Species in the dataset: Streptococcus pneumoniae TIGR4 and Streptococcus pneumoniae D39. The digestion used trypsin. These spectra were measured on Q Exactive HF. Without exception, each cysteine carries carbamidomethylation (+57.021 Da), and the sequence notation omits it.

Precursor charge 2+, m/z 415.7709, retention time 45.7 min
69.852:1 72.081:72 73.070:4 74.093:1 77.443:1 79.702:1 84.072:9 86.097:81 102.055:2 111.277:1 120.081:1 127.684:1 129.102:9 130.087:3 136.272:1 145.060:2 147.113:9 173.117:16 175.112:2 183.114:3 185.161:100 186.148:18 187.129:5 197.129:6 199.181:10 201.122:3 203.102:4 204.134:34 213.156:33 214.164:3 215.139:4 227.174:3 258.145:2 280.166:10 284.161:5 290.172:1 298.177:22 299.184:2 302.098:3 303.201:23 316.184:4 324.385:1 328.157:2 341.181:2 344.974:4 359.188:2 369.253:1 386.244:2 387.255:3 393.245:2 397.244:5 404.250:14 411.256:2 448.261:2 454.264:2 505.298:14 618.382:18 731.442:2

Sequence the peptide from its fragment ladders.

A neutral mass of 829.527 Da follows from the precursor at m/z 415.7709 with charge 2+.

We read the y series from the C-terminus, starting from water plus a proton (19.018):
y1 147.113: +128.095 = K
y2 204.134: +57.021 = G
y3 303.201: +99.067 = V
y4 404.250: +101.049 = T
y5 505.298: +101.048 = T
y6 618.382: +113.084 = L/I
Subtract the last y ion from the whole peptide (MH+): 212.15 = possibly L/I + V

Result: <212.15>LTTVGK, incomplete where a mass is shown. L is written for L/I.

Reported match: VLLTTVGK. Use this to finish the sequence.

212.15 Da is VL, whose residues add up to 212.152.
Its calculated mass is 829.527 Da, and the precursor gives 829.527.

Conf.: 0.99
Fragment matches: 147.113 = y1, 204.134 = y2, 303.201 = y3, 404.250 = y4, 505.298 = y5, 618.382 = y6, 129.102 = y1-H2O, 130.087 = y1-NH3, 386.244 = y4-H2O, 183.114 = int TV-H2O, 197.129 = int LT-H2O, 199.181 = int LL-CO, 201.122 = int TV, 203.102 = int TT, 215.139 = int LT, 227.174 = int LL, 258.145 = int TVG, 72.081 = imm. V, 86.097 = imm. L/I